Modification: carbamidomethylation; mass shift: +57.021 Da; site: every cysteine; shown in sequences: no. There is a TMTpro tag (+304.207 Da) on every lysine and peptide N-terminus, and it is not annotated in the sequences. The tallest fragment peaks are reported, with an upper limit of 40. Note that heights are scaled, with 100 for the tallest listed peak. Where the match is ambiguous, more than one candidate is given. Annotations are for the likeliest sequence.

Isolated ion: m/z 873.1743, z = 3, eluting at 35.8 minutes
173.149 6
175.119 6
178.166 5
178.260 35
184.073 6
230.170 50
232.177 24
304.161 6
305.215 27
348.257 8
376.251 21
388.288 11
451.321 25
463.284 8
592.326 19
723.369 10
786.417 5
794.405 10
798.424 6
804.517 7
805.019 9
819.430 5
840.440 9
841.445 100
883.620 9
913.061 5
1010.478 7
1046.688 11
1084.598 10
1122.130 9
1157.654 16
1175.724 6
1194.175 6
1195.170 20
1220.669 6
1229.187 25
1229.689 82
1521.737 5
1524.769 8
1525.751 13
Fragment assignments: 305.215 whole tag | 348.257 a1 | 376.251 b1 | 451.321 y1 | 463.284 b2 | 592.326 b3 | 723.369 b4 | 786.417 b9²⁺ | 794.405 b5 | 804.517 y5²⁺ | 805.019 y5²⁺ iso1 | 883.620 y2 | 1010.478 b7 | 1046.688 y3 | 1175.724 y4
Sequence: ASEMASEKEYKK (0.99)
PTMs: only the fixed ones; Error: +2.7 ppm; Matched intensity: 28%; Backbone bonds with an ion: 10 of 11; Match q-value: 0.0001; Source protein: Nebulette (Nebl, B7ZCI2); Residues: 440-451; Species: Mus musculus; Observed mass: 2616.501 Da; Order taken from the database: S6-E7

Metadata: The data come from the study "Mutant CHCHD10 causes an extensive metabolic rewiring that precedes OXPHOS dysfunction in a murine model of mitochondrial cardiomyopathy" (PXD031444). The biological source of the sample is Mus musculus. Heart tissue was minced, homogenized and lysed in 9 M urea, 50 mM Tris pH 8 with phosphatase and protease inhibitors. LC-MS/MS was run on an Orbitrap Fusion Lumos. Proteolytic enzyme: trypsin. Instrument: Orbitrap Fusion Lumos, HCD.